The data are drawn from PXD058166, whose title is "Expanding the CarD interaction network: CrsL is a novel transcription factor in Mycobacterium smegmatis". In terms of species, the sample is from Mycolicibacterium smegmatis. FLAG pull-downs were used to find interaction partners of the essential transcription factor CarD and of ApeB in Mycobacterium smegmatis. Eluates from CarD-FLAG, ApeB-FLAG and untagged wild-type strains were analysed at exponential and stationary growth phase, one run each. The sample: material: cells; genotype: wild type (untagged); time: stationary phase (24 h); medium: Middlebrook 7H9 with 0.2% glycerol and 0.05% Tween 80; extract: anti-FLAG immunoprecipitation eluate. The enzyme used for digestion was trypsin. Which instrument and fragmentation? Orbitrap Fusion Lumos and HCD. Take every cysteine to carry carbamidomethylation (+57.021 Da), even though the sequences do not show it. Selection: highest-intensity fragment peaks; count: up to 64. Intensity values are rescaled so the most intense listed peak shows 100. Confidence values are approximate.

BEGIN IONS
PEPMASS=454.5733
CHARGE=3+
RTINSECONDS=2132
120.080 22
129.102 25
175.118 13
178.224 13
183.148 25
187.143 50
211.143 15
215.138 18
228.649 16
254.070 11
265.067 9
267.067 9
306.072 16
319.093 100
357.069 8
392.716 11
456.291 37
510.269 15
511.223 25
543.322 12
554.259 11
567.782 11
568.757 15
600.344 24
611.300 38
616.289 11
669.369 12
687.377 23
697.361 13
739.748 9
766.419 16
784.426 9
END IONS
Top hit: TLESFPSGSPAIR
Estimated confidence: very high
Modified residues: none
Elemental formula: C60H96N16O20
Monoisotopic mass: 1360.6987 Da
Cleavages seen: 7 of 12
Measured neutral mass: 1360.698 Da
Stretches of unproven order: T1-L2, E3-F5, P10-I12
Peak labels:
- imm. F, 120.080
- y1, 175.118
- a2, 187.143
- b2, 215.138
- y4(2+), 228.649
- y8(2+), 392.716
- y4, 456.291
- y5, 543.322
- y6, 600.344
- y7-18, 669.369
- y7, 687.377
- y8-18, 766.419
- y8, 784.426